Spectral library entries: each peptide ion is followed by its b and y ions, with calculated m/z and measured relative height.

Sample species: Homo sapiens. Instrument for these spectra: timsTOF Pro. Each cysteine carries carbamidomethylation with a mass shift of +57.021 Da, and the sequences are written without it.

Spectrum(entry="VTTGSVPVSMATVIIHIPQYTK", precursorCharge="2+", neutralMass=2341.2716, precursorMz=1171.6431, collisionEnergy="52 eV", peaks={201.123: (94, "b2"), 359.193: (51, "b4"), 411.224: (35, "y3"), 446.225: (91, "b5"), 545.293: (100, "b6"), 636.335: (69, "y5"), 642.346: (47, "b7"), 741.414: (72, "b8"), 749.419: (59, "y6"), 886.478: (81, "y7"), 999.562: (59, "y8"), 1112.646: (41, "y9"), 1131.571: (37, "b12"), 1211.715: (10, "y10"), 1312.762: (20, "y11"), 1383.799: (10, "y12"), 1514.840: (93, "y13"), 1601.872: (24, "y14")})

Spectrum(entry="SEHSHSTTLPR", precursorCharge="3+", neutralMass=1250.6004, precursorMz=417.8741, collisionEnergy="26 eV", peaks={217.082: (10, "b2"), 272.172: (18, "y2"), 289.620: (31, "b5²⁺"), 333.136: (23, "b6²⁺"), 354.141: (33, "b3"), 385.256: (62, "y3"), 406.225: (34, "y7²⁺"), 434.183: (5, "b8²⁺"), 441.173: (28, "b4"), 449.741: (22, "y8²⁺"), 486.303: (100, "y4"), 518.270: (35, "y9²⁺"), 578.232: (24, "b5"), 587.351: (76, "y5"), 665.264: (5, "b6"), 674.383: (64, "y6"), 811.442: (29, "y7"), 867.359: (11, "b8"), 898.474: (28, "y8")})

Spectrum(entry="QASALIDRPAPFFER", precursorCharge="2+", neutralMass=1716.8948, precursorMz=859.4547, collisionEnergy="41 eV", peaks={358.172: (58, "b4"), 451.230: (64, "y3"), 471.256: (100, "b5"), 584.340: (92, "b6"), 695.351: (78, "y5"), 699.367: (48, "b7"), 766.388: (27, "y6"), 855.468: (89, "b8"), 863.441: (69, "y7"), 1019.542: (11, "y8"), 1023.558: (36, "b10"), 1414.748: (26, "b13"), 1543.790: (38, "b14")})

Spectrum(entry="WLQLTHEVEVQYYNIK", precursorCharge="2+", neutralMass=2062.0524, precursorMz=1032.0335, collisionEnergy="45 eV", peaks={260.197: (100, "y2"), 300.171: (73, "b2"), 374.240: (59, "y3"), 428.229: (38, "b3"), 537.303: (57, "y4"), 541.313: (49, "b4"), 700.366: (30, "y5"), 779.420: (43, "b6"), 927.493: (58, "y7"), 1007.531: (70, "b8"), 1056.536: (14, "y8"), 1136.573: (14, "b9"), 1155.604: (14, "y9"), 1235.642: (18, "b10"), 1421.706: (35, "y11"), 1526.764: (41, "b12")})

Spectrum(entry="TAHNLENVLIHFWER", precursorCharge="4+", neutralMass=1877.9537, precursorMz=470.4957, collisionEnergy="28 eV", peaks={304.162: (38, "y2"), 310.151: (93, "b3"), 387.688: (81, "y5²⁺"), 424.194: (85, "b4"), 444.230: (85, "y6²⁺"), 490.241: (70, "y3"), 537.278: (15, "b5"), 637.309: (46, "y4"), 666.321: (15, "b6"), 774.368: (100, "y5"), 780.363: (39, "b7"), 887.452: (47, "y6"), 889.460: (15, "y14²⁺"), 1000.536: (39, "y7")})

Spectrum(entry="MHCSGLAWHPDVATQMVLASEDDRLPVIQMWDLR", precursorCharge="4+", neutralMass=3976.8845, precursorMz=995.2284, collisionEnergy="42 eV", peaks={269.107: (100, "b2"), 288.203: (97, "y2"), 379.160: (44, "b7²⁺"), 429.137: (77, "b3"), 481.250: (28, "y7²⁺"), 516.169: (23, "b4"), 540.729: (90, "b9²⁺"), 573.191: (48, "b5"), 579.310: (29, "y9²⁺"), 686.275: (10, "b6"), 696.303: (66, "b12²⁺"), 731.821: (40, "b13²⁺"), 757.312: (24, "b7"), 771.417: (10, "y12²⁺"), 782.345: (64, "b14²⁺"), 846.375: (67, "b15²⁺"), 848.408: (51, "y6"), 893.451: (33, "y14²⁺"), 936.967: (47, "y15²⁺"), 943.391: (11, "b8"), 961.429: (12, "b17²⁺"), 961.492: (25, "y7"), 1029.028: (62, "y17²⁺"), 1060.561: (22, "y8"), 1078.562: (65, "y18²⁺"), 1080.450: (11, "b9"), 1144.082: (39, "y19²⁺"), 1208.112: (65, "y20²⁺"), 1258.635: (30, "y21²⁺"), 1449.728: (75, "y25²⁺")})

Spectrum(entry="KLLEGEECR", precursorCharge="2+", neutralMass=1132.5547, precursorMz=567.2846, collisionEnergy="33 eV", peaks={242.186: (14, "b2"), 335.150: (9, "y2"), 355.270: (17, "b3"), 464.192: (11, "y3"), 484.313: (16, "b4"), 593.235: (9, "y4"), 650.256: (77, "y5"), 670.377: (14, "b6"), 779.299: (85, "y6"), 799.420: (4, "b7"), 892.383: (100, "y7"), 1005.467: (43, "y8")})

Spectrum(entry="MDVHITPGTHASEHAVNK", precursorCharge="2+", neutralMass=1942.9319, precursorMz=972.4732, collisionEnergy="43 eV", peaks={360.224: (73, "y3"), 431.261: (51, "y4"), 483.202: (96, "b4"), 568.320: (91, "y5"), 596.286: (62, "b5"), 697.334: (84, "b6"), 1247.613: (100, "y12"), 1348.660: (18, "y13"), 1376.626: (18, "b13")})

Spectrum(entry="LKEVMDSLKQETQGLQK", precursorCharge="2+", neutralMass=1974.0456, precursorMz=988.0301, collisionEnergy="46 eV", peaks={371.229: (100, "b3"), 388.255: (46, "y3"), 445.277: (68, "y4"), 470.297: (86, "b4"), 573.336: (79, "y5"), 601.338: (65, "b5"), 674.383: (98, "y6"), 716.365: (21, "b6"), 803.397: (17, "b7"), 803.426: (40, "y7"), 916.481: (60, "b8"), 931.484: (89, "y8"), 1044.576: (54, "b9"), 1059.579: (16, "y9"), 1172.634: (54, "b10"), 1172.663: (70, "y10"), 1259.695: (46, "y11"), 1301.677: (16, "b11"), 1505.763: (65, "y13")})

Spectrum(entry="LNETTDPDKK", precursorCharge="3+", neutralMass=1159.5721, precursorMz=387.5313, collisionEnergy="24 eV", peaks={244.147: (100, "y4²⁺"), 275.208: (68, "y2"), 390.235: (31, "y3"), 458.225: (38, "b4"), 487.287: (71, "y4"), 524.251: (56, "y9²⁺"), 602.314: (31, "y5"), 674.299: (23, "b6"), 703.362: (44, "y6"), 804.410: (66, "y7"), 933.452: (12, "y8")})

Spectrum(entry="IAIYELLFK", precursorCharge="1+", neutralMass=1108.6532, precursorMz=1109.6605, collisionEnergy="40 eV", peaks={407.265: (73, "y3"), 461.276: (47, "b4"), 520.349: (100, "y4"), 590.318: (14, "b5"), 703.403: (84, "b6"), 812.455: (58, "y6"), 816.487: (37, "b7"), 963.555: (36, "b8")})